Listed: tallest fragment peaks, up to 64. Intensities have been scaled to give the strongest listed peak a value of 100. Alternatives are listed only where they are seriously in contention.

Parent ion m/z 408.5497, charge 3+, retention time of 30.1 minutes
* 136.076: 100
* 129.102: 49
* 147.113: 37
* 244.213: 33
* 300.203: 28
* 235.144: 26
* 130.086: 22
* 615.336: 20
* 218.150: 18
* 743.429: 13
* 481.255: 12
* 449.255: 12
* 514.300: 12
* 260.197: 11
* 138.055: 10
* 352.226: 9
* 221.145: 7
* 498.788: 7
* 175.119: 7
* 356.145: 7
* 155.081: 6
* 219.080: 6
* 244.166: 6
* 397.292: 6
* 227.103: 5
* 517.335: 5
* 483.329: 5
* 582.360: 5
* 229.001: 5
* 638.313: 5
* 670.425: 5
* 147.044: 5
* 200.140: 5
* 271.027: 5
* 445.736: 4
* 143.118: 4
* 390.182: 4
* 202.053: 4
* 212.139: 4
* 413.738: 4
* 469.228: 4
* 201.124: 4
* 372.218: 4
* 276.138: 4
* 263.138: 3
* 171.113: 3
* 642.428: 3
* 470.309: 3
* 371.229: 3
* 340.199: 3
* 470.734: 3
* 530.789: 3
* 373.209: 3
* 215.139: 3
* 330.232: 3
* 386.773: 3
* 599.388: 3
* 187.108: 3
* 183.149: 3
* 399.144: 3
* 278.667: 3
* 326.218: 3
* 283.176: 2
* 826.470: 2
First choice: YVAM[Oxidation]KPEEIK, probability 0.99
Theoretical neutral mass: 1222.6268 Da; Share of listed intensity explained: 60%; Bonds covered: 7 of 9; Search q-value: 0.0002
Explained peaks:
- 147.113: y1
- 260.197: y2
- 615.336: y5
- 743.429: y6
- 372.218: y6++
- 445.736: y7++
- 481.255: y8++
- 530.789: y9++
- 263.138: b2
- 129.102: y1-H2O
- 130.086: y1-NH3
- 371.229: y3-H2O
- 826.470: y7-CH4SO
- 413.738: y7-CH4SO++
- 449.255: y8-CH4SO++
- 498.788: y9-CH4SO++
- 235.144: a2
- 143.118: VA-CO internal
- 171.113: VA internal
- 219.080: AM[Oxidation] internal
- 227.103: PE internal
- 276.138: M[Oxidation]K internal
- 356.145: PEE internal
- 469.228: PEEI internal
- 136.076: Imm-Y

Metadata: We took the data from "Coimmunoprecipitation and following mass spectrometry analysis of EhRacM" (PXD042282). The sample derives from Entamoeba histolytica HM-1:IMSS. Recorded for this sample: strain: HM-1:IMSS; material: trophozoites; genotype: HA-EhRacM overexpression; treatment: DSP crosslinking; medium: BIS medium; extract: anti-HA co-immunoprecipitation eluate. Digestion: trypsin. Analysis was carried out on Orbitrap Fusion Lumos.